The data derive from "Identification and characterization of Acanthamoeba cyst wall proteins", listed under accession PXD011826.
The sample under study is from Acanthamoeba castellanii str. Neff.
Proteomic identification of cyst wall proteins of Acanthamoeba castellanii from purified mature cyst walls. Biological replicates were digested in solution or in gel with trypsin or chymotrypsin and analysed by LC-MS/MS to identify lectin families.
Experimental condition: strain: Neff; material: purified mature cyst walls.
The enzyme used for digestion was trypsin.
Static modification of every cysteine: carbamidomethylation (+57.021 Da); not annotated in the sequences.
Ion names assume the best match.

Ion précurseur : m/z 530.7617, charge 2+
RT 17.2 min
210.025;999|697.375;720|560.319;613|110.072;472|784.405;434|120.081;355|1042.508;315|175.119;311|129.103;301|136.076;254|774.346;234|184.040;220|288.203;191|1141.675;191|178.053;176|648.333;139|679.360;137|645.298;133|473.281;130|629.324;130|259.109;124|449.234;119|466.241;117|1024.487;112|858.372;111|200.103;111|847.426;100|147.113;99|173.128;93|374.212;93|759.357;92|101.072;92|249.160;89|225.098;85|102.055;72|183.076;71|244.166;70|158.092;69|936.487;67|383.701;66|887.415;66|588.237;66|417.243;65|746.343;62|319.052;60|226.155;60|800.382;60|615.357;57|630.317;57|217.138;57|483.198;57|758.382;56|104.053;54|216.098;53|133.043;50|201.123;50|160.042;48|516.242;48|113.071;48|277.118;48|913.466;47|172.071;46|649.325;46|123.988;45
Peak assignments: y1+ (175.119), y3+ (374.212), y4+ (473.281), y5+ (560.319), y6+ (697.375), y7+ (784.405), y8++ (466.241), b2+ (277.118), b5+ (588.237), y1-NH3+ (158.092), y6-H2O+ (679.360), y7-H2O++ (383.701), y8-H2O+ (913.466), b2-H2O+ (259.109), b4-H2O+ (483.198), a1+ (102.055), int(AQ) (200.103), int(SH) (225.098), immonium Q (101.072), immonium H (110.072), immonium F (120.081)
Proposed sequence: (+42.01)-SFSHSVAQR (very high)
Mods: acetylation on the N-terminus; Molecular formula: C45H69N15O15; Error: -0.9 ppm; Matched intensity: 44%; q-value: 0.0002; Species: Acanthamoeba castellanii